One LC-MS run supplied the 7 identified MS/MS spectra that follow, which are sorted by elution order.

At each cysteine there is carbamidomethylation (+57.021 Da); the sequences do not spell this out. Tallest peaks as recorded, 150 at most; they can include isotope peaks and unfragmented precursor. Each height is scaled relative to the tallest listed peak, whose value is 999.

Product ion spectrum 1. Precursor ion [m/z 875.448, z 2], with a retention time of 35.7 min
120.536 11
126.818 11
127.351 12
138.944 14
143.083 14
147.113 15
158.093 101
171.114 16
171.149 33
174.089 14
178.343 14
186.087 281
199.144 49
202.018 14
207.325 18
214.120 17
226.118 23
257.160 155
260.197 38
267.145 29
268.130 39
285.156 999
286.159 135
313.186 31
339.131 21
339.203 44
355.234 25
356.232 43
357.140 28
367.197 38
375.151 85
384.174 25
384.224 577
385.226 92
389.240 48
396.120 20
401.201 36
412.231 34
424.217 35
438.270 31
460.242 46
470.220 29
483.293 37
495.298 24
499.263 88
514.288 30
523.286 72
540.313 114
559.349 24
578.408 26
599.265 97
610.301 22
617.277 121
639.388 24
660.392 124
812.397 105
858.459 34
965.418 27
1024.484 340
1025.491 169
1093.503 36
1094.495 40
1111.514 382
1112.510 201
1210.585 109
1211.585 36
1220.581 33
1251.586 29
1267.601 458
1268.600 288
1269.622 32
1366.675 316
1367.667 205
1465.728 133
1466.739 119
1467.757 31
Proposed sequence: NAVVVGVSPDNAQSHQK
Match confidence: 0.99
Marked peaks: y1 147.113, a2 158.093, int(AV) 171.114, int(VV-CO) 171.149, b2 186.087, int(VV) 199.144, a3 257.160, b3-H2O 267.145, b3-NH3 268.130, b3 285.156, b3 iso1 286.159, int(VVVG) 355.234, a4 356.232, b4-NH3 367.197, b4 384.224, b4 iso1 385.226, y3 412.231, b5 483.293, y4 499.263, b6-NH3 523.286, b6 540.313, y5-NH3 610.301, b7 639.388, y7 812.397, y9 1024.484, y9 iso1 1025.491, y10-H2O 1093.503, y10-NH3 1094.495, y10 1111.514, y10 iso1 1112.510, y11 1210.585, y11 iso1 1211.585, y12 1267.601, y12 iso1 1268.600, y13 1366.675, y13 iso1 1367.667, y14 1465.728, y14 iso1 1466.739

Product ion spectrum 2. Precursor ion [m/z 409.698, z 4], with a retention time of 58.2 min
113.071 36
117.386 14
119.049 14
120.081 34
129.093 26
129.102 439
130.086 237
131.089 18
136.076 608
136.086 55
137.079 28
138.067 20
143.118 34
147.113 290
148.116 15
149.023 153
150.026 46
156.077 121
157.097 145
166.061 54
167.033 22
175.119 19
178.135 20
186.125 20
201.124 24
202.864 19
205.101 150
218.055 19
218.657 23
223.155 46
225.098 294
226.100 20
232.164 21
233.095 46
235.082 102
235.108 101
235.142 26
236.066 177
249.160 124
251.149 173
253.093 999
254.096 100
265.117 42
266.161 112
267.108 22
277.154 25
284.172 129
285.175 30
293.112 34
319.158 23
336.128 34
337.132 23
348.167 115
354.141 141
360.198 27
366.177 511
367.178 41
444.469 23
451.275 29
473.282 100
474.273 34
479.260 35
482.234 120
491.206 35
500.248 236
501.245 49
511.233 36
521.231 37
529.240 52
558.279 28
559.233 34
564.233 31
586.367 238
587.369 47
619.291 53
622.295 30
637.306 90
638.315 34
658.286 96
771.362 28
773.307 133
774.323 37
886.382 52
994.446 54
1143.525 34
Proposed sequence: IDHLYEDLHSEHK
Match confidence: 0.99
Marked peaks: y1-H2O 129.102, y1-NH3 130.086, y1-NH3 iso1 131.089, immonium Y 136.076, immonium Y iso1 137.079, y1 147.113, y1 iso1 148.116, a2 201.124, y2-H2O 266.161, y2 284.172, y2 iso1 285.175, y5^2 319.158, int(HSE-H2O) 336.128, b3-H2O 348.167, int(HSE) 354.141, b3 366.177, b3 iso1 367.178, b4 479.260, y4-H2O 482.234, y4 500.248, int(DHLY) 529.240, y5-H2O 619.291, y5 637.306, y5 iso1 638.315, b6 771.362, b7 886.382, y8 994.446

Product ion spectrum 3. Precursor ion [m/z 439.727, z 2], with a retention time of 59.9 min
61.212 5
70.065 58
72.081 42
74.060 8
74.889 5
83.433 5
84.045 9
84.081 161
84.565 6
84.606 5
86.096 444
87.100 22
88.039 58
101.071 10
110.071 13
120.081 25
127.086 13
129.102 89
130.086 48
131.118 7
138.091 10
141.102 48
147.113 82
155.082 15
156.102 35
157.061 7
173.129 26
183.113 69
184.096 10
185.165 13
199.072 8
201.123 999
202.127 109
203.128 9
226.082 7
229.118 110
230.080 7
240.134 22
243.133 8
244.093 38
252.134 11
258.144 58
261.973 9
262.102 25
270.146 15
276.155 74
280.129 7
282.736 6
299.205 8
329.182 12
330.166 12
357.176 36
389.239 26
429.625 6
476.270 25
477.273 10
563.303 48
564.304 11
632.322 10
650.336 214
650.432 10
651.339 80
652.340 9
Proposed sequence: DLSSSLEK
Match confidence: 0.99
Marked peaks: immonium E-H2O 84.045, immonium K-NH3 84.081, immonium L/I 86.096, immonium L/I iso1 87.100, a1 88.039, y1-H2O 129.102, y1-NH3 130.086, y1 147.113, a2 201.123, a2 iso1 202.127, a2 iso2 203.128, b2 229.118, int(LE) 243.133, int(SSS-H2O) 244.093, y2-H2O 258.144, int(SSS) 262.102, y2 276.155, int(SLE) 330.166, y3 389.239, y4 476.270, y4 iso1 477.273, y5 563.303, y5 iso1 564.304, y6-H2O 632.322, y6 650.336, y6 iso1 651.339, y6 iso2 652.340

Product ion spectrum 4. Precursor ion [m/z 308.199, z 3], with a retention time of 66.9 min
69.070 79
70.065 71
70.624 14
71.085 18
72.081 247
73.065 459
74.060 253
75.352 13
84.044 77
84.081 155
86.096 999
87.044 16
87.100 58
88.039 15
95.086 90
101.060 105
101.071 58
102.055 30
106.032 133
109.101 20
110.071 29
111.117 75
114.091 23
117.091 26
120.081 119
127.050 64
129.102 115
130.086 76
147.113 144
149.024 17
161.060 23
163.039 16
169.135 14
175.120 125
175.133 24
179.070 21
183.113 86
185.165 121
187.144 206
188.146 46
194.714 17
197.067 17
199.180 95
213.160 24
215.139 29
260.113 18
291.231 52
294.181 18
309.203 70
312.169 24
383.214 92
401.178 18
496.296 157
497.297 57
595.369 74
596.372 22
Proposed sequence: TLIVIAHR
Match confidence: 0.95
Marked peaks: immonium V 72.081, a1 74.060, immonium L/I 86.096, immonium L/I iso1 87.100, immonium H 110.071, y1 175.120, int(IV-CO) 185.165, a2 187.144, a2 iso1 188.146, int(IV) 213.160, b2 215.139, y3 383.214, y4 496.296, y4 iso1 497.297, y5 595.369, y5 iso1 596.372

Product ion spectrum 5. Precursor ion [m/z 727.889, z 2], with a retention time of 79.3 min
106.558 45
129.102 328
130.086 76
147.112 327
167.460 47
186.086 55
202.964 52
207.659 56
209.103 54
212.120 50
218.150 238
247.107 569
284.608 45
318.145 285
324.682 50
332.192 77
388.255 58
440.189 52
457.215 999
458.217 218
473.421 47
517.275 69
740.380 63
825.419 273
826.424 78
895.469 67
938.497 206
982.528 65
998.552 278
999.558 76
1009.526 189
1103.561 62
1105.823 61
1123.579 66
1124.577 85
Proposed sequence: RQGDPASLIANNAK
Match confidence: 0.99
Marked peaks: y1-H2O 129.102, y1-NH3 130.086, y1 147.112, int(QG) 186.086, y2 218.150, y3 332.192, b4-NH3 440.189, b4 457.215, b4 iso1 458.217, y5 517.275, b8 825.419, b8 iso1 826.424, b9 938.497, y10 998.552, y10 iso1 999.558, b10 1009.526, b11 1123.579, b11 iso1 1124.577

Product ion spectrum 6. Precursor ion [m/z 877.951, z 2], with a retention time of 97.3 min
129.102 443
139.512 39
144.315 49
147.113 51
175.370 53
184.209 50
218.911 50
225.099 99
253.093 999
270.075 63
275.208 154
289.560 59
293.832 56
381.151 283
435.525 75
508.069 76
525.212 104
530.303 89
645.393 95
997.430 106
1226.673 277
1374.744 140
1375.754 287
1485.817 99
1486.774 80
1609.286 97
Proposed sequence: DHQGSETIEIGEAIKK
Match confidence: 0.90
Marked peaks: y1-H2O 129.102, y1 147.113, a2 225.099, b2 253.093, y2 275.208, b3 381.151, y6 645.393, b9 997.430, y13 1374.744

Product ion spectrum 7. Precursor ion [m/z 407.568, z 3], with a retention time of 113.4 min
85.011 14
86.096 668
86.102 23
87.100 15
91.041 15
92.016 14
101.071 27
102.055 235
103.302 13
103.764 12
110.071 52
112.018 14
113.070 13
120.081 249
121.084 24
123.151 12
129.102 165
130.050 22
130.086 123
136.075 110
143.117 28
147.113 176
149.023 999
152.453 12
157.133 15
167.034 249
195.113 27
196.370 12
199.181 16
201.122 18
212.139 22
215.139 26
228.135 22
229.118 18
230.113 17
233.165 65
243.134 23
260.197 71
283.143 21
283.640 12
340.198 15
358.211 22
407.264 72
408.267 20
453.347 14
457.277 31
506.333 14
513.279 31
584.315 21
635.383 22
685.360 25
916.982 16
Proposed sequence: KTQVEEVFLK
Match confidence: 0.99
Marked peaks: immonium L/I 86.096, immonium L/I iso1 87.100, immonium Q 101.071, immonium E 102.055, immonium F 120.081, immonium F iso1 121.084, y1-H2O 129.102, y1-NH3 130.086, y1 147.113, b2-H2O 212.139, y2 260.197, b3-H2O 340.198, b3 358.211, b4 457.277, y4 506.333

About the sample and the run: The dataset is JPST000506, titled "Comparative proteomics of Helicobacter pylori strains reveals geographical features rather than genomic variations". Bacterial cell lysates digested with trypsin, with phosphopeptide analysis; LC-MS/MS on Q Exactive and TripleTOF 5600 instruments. The peptides result from digestion with trypsin.